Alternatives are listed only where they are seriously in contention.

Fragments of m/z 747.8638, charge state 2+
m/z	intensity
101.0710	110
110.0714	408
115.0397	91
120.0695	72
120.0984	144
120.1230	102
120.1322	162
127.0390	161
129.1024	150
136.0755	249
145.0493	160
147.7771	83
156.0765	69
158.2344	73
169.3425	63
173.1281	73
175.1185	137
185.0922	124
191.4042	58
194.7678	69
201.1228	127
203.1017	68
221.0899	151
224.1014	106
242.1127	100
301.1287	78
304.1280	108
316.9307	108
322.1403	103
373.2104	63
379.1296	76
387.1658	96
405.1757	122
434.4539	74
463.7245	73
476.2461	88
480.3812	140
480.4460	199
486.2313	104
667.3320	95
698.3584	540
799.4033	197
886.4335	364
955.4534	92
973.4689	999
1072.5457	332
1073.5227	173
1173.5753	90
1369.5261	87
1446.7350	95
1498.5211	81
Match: YGTTVSSTPSHTTR (99%)
Formula: C62H99N19O24
Share of listed intensity explained: 56%
Bonds covered: 8 of 13
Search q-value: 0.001
Protein match: Cyclin-dependent kinase 12 (Cdk12, Q9VP22)
Position in protein: 442-455
Species: Drosophila melanogaster
Order not shown by the fragments: Y1-G2, P9-T13
Peak assignments:
- 973.4689: y9
- 698.3584: y6
- 110.0714: imm H
- 886.4335: y8
- 1072.5457: y10
- 136.0755: imm Y
- 799.4033: y7
- 221.0899: b2
- 175.1185: y1
- 201.1228: internal-TV
- 185.0922: internal-PS
- 405.1757: b4-18
- 304.1280: b3-18
- 322.1403: b3
- 955.4534: y9-18
- 1173.5753: y11
- 173.1281: internal-TV-28
- 203.1017: internal-TT

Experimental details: Species: Drosophila melanogaster. The protease used was trypsin. Instrument: Q Exactive; fragmentation: HCD.